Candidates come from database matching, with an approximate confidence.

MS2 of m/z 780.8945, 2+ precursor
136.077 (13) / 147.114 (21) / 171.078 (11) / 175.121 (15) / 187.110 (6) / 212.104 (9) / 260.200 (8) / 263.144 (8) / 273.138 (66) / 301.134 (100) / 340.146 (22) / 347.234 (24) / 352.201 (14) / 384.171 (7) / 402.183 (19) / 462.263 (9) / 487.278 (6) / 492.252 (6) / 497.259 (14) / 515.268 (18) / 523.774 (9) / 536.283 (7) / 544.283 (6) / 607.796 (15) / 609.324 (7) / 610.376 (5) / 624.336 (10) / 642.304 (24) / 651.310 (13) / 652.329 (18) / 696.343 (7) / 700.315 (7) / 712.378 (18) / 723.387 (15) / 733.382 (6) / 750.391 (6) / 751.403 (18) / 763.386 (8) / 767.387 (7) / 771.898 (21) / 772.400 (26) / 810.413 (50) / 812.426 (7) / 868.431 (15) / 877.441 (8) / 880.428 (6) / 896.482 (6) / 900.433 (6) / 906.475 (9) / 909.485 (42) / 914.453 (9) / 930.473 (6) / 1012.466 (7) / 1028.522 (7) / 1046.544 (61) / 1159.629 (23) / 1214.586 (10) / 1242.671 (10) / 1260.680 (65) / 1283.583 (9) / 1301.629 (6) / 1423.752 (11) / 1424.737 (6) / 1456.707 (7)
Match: HYTIHVSNFDSLK (prob. 99%)
Modifications: none
Monoisotopic mass: 1559.7732 Da
Precursor mass error: +0.8 ppm
Backbone bonds with an ion: 11 of 12
Order taken from the database: N8-F9
Matched peaks:
mz,ion
301.134,b2
273.138,a2
1260.680,y11
1046.544,y9
810.413,y7
909.485,y8
772.400,precursor-NH3++
642.304,b11-H2O++
347.234,y3
1159.629,y10
147.114,y1
771.898,precursor-H2O++
402.183,b3
712.378,y12++
751.403,b6
652.329,b5
515.268,b4
723.387,y6
607.796,b10++
352.201,TIH internal
497.259,b4-H2O
136.077,imm. Y
651.310,b11++
1423.752,y12
1242.671,y11-H2O
1214.586,b10
624.336,a5
523.774,y9++
462.263,y4
260.200,y2
384.171,b3-H2O
1028.522,y9-H2O
733.382,b6-H2O
187.110,VS internal
487.278,a4

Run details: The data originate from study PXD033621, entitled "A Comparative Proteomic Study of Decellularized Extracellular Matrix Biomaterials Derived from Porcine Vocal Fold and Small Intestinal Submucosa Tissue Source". The sample derives from Sus scrofa. The sample: material: small intestinal submucosa; treatment: decellularized (commercial). The proteins had been digested by trypsin. Mass spectrometer: Orbitrap Fusion.